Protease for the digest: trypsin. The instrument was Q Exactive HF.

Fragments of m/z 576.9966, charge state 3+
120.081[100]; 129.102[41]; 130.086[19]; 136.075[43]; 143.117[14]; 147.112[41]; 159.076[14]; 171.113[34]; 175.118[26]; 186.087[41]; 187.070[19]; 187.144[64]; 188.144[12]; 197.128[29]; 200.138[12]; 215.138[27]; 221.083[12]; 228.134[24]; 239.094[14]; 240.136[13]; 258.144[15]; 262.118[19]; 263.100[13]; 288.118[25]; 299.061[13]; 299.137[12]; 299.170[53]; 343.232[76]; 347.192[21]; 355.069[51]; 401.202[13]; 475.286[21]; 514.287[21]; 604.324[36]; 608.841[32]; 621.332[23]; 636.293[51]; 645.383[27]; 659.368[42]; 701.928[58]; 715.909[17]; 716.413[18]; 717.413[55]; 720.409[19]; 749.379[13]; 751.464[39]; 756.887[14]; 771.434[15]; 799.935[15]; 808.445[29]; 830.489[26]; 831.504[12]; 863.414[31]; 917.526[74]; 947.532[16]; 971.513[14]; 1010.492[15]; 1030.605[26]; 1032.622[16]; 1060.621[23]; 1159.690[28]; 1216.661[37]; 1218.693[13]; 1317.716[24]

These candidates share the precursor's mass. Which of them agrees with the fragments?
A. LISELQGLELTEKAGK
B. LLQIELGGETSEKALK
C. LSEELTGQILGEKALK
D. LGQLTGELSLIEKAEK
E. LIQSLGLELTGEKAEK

D
The b and y ions that match come to 2 for A, 2 for B, 4 for C, 16 for D and 5 for E.

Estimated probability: 99%
What each peak is:
| m/z | ion |
|---|---|
| 129.102 | y1-H2O |
| 130.086 | y1-NH3 |
| 143.117 | a2 |
| 147.112 | y1 |
| 171.113 | b2 |
| 258.144 | y2-H2O |
| 288.118 | internal-TGE |
| 299.170 | b3 |
| 347.192 | y3 |
| 401.202 | internal-LTGE |
| 475.286 | y4 |
| 604.324 | y5 |
| 608.841 | y11++ |
| 659.368 | y12++ |
| 715.909 | y13++ |
| 716.413 | y13++ isotope |
| 717.413 | y6 |
| 771.434 | y14-NH3++ |
| 799.935 | y15-NH3++ |
| 808.445 | y15++ |
| 830.489 | y7 |
| 917.526 | y8 |
| 1030.605 | y9 |
| 1216.661 | y11 |
| 1317.716 | y12 |
Another precursor seems to contribute: AAFNIGC(+57.02)MIR, charge 2, m/z 576.79; its peaks: y1 175.118, y5 636.293, y6 749.379, y7 863.414, y8 1010.492